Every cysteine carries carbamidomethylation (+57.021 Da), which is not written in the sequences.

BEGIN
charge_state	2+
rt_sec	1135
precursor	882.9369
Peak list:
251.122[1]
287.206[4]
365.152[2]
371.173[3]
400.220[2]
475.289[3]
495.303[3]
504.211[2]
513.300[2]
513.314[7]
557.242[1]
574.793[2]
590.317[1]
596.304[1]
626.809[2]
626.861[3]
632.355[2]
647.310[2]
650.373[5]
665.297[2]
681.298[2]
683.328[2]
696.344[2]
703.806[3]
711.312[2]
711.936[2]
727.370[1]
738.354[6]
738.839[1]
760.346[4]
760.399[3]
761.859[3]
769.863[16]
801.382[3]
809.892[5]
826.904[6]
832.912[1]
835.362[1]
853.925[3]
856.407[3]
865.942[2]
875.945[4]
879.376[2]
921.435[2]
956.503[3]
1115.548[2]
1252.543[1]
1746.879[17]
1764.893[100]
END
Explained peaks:
475.29 y(4)
590.32 y(5) +D
727.37 y(6) +H
856.41 y(7) +E
769.86 y(13)++
513.30 b(5)
650.37 b(6) +H
760.35 b(13)++
809.89 b(14)++ +V
632.36 b(6)-H2O
801.38 b(14)-NH3++
Best match: LLTNAHCVEHDTQVK
Probability correct: 0.99
Other possibilities: none in contention
Mods: only the fixed ones
Calculated monoisotopic mass: 1763.8625 Da
Explained intensity: 17%
Bond coverage: 9 of 14
Measured neutral mass: 1763.859 Da
Order not fixed by the main ion series: T3-A5, C7-V8, T12-Q13

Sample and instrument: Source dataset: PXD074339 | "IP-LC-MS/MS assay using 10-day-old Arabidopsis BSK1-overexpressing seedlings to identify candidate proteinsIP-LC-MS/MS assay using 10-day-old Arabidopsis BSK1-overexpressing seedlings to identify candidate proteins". The sample originates from Arabidopsis thaliana. Experimental condition: material: seedlings; time: 10 days; extract: anti-GFP immunoprecipitation. Protein cleavage by trypsin. MS/MS on timsTOF Pro, fragmentation by CID.